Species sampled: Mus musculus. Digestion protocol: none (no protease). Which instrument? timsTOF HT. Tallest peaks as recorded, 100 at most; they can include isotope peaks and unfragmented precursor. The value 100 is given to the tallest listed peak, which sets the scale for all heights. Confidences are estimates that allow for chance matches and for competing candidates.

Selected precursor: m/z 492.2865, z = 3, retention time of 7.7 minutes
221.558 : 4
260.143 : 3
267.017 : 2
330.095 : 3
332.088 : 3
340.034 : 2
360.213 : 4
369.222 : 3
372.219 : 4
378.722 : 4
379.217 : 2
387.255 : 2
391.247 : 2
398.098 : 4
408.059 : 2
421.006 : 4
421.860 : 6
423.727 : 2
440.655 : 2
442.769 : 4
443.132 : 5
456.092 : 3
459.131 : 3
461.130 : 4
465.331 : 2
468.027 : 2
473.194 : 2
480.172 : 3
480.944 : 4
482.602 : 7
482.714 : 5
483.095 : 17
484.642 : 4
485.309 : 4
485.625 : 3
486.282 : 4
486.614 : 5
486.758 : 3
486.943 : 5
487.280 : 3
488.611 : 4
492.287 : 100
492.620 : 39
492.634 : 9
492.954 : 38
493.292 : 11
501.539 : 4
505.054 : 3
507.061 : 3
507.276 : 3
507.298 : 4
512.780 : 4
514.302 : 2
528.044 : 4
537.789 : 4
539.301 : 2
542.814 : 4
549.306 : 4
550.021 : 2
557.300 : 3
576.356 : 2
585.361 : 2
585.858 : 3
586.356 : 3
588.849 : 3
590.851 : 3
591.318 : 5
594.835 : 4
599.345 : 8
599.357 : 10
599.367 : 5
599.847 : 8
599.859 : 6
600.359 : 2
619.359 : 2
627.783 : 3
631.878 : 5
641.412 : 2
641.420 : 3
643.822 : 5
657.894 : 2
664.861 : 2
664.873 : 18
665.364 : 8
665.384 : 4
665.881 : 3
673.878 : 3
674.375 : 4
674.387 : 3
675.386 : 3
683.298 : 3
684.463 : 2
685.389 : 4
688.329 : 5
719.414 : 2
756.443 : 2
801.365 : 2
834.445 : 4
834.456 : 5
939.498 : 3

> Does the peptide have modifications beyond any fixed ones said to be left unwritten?
None to report.

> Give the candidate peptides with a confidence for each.
SGRLVKDKEALMK
Assignment confidence: 99%

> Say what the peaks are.
260.14 y(2)-H2O, 360.21 y(6)²⁺, 378.72 b(7)²⁺, 391.25 y(3), 442.77 b(8)²⁺, 486.28 precursor-H2O³⁺, 486.61 precursor-NH3³⁺, 492.29 precursor³⁺, 492.62 precursor³⁺ iso1, 492.95 precursor³⁺ iso2, 493.29 precursor³⁺ iso3, 507.30 b(9)²⁺, 542.81 b(10)²⁺, 590.85 b(11)-NH3²⁺, 591.32 y(5), 599.36 b(11)²⁺, 599.86 b(11)²⁺ iso1, 600.36 b(11)²⁺ iso2, 641.41 b(6), 664.87 b(12)²⁺, 719.41 y(6), 756.44 b(7), 834.45 y(7)